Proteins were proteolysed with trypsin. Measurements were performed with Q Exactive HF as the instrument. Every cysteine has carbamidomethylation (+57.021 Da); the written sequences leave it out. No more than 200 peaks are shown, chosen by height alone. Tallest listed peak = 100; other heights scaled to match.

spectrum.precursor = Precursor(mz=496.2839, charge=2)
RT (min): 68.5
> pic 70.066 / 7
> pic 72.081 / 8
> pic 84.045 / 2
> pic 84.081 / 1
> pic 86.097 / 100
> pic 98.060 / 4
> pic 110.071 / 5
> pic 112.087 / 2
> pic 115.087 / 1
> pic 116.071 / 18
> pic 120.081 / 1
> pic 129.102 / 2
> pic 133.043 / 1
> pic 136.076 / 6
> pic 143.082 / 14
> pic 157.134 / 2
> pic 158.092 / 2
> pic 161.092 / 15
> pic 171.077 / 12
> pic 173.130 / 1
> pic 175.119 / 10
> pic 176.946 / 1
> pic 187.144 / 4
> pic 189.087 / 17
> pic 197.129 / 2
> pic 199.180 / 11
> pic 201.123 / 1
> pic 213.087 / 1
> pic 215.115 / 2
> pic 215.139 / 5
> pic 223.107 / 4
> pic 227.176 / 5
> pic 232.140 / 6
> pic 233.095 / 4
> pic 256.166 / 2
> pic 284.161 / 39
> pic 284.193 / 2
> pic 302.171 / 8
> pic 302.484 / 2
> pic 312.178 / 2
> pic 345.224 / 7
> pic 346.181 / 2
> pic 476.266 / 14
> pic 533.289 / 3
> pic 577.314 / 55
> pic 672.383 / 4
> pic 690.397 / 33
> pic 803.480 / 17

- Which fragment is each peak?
  175.119	y1 +R
232.140	y2 +G
345.224	y3 +I
476.266	y4 +M
577.314	y5 +T
690.397	y6 +L
803.480	y7 +L
189.087	b2 +ST
302.171	b3 +L
158.092	y1-NH3
215.115	y2-NH3
672.383	y6-H2O
171.077	b2-H2O
284.161	b3-H2O
161.092	a2
187.144	int(TL-CO)
197.129	int(TL-H2O)
199.180	int(LL-CO)
215.139	int(TL)
227.176	int(LL)
233.095	int(TM)
346.181	int(LTM)
86.097	L/I immonium
112.087	R-NH3 immonium

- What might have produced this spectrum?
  {"STLLTMIGR": "99%"}